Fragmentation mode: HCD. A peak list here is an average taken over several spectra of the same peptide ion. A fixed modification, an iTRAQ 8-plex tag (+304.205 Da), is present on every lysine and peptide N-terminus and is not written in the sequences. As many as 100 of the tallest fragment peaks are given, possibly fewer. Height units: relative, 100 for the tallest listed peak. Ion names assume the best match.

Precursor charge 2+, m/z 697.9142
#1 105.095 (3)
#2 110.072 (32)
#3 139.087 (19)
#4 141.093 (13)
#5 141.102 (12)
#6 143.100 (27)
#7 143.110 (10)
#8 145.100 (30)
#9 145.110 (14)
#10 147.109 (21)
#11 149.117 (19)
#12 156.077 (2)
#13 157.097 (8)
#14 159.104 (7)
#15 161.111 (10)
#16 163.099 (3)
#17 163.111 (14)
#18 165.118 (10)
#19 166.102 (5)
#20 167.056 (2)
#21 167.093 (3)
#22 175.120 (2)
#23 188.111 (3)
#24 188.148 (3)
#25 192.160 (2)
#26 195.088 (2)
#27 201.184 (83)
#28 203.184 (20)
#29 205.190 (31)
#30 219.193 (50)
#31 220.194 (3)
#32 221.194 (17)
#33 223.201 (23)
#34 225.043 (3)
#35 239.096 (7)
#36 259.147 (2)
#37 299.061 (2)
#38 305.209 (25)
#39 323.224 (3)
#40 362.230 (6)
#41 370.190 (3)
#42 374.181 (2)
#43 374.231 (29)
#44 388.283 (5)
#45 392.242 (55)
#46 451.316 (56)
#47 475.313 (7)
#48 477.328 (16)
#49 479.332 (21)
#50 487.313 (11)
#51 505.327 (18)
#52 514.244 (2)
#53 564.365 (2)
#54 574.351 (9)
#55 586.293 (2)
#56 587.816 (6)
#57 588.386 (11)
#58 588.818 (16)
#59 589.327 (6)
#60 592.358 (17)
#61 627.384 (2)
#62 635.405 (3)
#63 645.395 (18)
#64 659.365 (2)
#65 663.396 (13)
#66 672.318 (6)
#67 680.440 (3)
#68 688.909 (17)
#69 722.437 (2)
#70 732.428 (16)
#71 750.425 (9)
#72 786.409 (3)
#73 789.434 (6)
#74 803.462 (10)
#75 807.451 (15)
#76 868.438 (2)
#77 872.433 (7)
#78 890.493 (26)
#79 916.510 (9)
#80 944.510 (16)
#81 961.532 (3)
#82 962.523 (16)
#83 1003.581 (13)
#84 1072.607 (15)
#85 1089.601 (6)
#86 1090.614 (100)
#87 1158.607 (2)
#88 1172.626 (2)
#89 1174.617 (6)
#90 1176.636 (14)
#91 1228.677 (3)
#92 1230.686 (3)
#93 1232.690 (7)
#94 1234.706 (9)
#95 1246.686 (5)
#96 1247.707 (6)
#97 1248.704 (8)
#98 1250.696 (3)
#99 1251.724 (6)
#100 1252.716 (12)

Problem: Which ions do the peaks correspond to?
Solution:
mz,ion
110.072,immonium H
305.209,tag ion
392.242,b1
451.316,y1
477.328,a2
487.313,b2-H2O
505.327,b2
564.365,a3
574.351,b3-H2O
592.358,b3
627.384,y3-H2O
635.405,a4
645.395,y3
663.396,b4
688.909,parent-H2O++
722.437,a5
732.428,y4
750.425,b5
789.434,b6-H2O
803.462,y5
807.451,b6
890.493,y6
916.510,a7
944.510,b7
1003.581,y7

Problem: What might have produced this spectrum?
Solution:
1. SISASGHK, 99%

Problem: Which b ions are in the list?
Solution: b1, b2, b3, b4, b5, b6 and b7.

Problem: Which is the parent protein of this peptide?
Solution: Glutamate decarboxylase alpha (gadA, P69908), residues 269 to 276; the same sequence is also encoded elsewhere (other genes: 1).

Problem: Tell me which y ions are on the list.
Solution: y1, y3, y4, y5, y6 and y7.